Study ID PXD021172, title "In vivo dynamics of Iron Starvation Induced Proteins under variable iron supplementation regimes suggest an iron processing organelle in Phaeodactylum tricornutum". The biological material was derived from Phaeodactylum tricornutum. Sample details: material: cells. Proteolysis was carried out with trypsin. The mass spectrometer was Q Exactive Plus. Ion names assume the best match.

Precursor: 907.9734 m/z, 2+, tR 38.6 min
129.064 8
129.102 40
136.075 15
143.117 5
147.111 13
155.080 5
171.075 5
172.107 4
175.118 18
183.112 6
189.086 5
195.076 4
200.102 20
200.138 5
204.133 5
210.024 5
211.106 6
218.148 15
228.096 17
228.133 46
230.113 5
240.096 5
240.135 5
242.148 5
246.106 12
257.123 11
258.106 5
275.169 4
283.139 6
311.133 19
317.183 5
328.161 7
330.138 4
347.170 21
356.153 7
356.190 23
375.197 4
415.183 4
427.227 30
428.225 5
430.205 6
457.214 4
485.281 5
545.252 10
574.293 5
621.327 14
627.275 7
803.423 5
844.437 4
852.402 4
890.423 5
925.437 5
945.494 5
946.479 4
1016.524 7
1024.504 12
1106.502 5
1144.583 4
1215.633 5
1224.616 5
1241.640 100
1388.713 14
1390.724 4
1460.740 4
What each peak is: [(129.064, "GA internal"), (129.102, "y1-H2O"), (147.111, "y1"), (155.080, "PG internal"), (172.107, "QA-CO internal"), (200.102, "QA internal"), (200.138, "a2"), (211.106, "b2-NH3"), (218.148, "y2"), (228.133, "b2"), (242.148, "QL internal"), (257.123, "QQ internal"), (328.161, "QQA internal"), (347.170, "QAF internal"), (356.190, "b3"), (427.227, "b4"), (574.293, "b5"), (621.327, "y12++"), (844.437, "y7"), (945.494, "y8"), (1016.524, "y9"), (1144.583, "y11"), (1224.616, "y12-NH3"), (1241.640, "y12"), (1388.713, "y13")]
Peptide call: VQQAFPGAATND(cam)QLVAK
Est. probability: 70%
Alternative assignments: -
Precursor neutral mass: 1813.932 Da